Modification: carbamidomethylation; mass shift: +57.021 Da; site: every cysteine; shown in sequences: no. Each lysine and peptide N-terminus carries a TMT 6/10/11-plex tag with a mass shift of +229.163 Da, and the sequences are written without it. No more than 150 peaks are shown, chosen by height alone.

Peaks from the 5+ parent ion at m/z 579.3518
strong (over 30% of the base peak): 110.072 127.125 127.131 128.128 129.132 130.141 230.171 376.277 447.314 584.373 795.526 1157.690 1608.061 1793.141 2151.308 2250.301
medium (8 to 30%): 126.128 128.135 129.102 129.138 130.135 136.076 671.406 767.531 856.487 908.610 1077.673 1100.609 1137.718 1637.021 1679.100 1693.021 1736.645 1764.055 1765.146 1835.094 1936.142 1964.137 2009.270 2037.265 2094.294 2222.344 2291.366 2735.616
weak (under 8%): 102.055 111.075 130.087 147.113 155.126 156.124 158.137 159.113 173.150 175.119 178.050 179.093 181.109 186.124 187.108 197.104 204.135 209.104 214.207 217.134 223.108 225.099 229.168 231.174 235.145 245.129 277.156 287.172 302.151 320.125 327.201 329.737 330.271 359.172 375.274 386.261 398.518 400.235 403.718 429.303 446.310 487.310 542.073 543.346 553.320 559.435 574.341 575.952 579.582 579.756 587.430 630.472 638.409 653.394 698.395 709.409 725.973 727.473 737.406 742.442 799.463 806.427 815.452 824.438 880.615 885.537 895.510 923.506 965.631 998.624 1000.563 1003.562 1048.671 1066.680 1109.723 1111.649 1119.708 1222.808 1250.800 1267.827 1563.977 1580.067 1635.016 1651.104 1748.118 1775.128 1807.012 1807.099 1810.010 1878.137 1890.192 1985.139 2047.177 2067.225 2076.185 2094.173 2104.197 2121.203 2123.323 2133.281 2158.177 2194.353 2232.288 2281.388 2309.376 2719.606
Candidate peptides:
1) KAHLGTALKANPFGGASHAK (prob. 99%)
Share of listed intensity explained: 70%; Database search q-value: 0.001; Protein match: Small ribosomal subunit protein uS12 (RPS23, P62266); Position in protein: 29-48; Order taken from the database: none
Assignments: y1 (376.277), y2 (447.314), y3 (584.373), y4 (671.406), y5 (742.442), y6 (799.463), y6^2 (400.235), y7 (856.487), y8 (1003.562), y9 (1100.609), y16 (1985.139), b1 (587.430), b2^2 (329.737), b3 (795.526), b4 (908.610), b5 (965.631), b6 (1066.680), b7 (1137.718), b8 (1250.800), b9 (1608.061), b10 (1679.100), b11 (1793.141), b12 (1890.192), b13 (2037.265), b14 (2094.294), b15 (2151.308), b16 (2222.344), b17 (2309.376), y2-H2O (429.303), y4-H2O (653.394), y4-H2O^2 (327.201), b6-H2O (1048.671), b7-H2O (1119.708), b11-H2O (1775.128), b15-H2O (2133.281), b17-H2O (2291.366), a1 (559.435), a2 (630.472), a3 (767.531), a4 (880.615), a7 (1109.723), a8 (1222.808), a9 (1580.067), a10 (1651.104), a11 (1765.146), a13 (2009.270), a15 (2123.323), a16 (2194.353), a17 (2281.388), precursor-NH3^5 (575.952), internal-AH-CO (181.109), internal-SH-CO (197.104), internal-AH (209.104), internal-PF-CO (217.134), internal-SH (225.099), internal-PF (245.129), internal-PFG (302.151), internal-NPF (359.172), internal-KAN (543.346), imm H (110.072), intact tag (230.171), reporter ion (126.128), reporter ion (127.125), reporter ion (127.131), reporter ion (128.128), reporter ion (128.135), reporter ion (129.132), reporter ion (129.138), reporter ion (130.135), reporter ion (130.141), imm H+i (111.075), intact tag+i (231.174)

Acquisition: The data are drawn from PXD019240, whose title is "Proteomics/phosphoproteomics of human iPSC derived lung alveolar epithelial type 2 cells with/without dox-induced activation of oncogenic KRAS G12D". Sample organism: Homo sapiens. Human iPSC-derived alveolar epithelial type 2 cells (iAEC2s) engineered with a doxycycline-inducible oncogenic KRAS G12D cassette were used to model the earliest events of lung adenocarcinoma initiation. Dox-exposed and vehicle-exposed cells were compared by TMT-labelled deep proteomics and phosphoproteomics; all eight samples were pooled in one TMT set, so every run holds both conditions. Conditions of this sample: strain: iPSC line with NKX2-1 GFP and SFTPC tdTomato reporters; material: iPSC-derived alveolar epithelial type 2 cells; genotype: doxycycline-inducible KRAS G12D in AAVS1; extract: whole proteome; tmt mix: doxycycline vs vehicle. Proteins were digested with trypsin. MS used: Q Exactive HF-X. These are deconvoluted peaks, so an ion of higher charge, the precursor included, can appear at its 1+ m/z.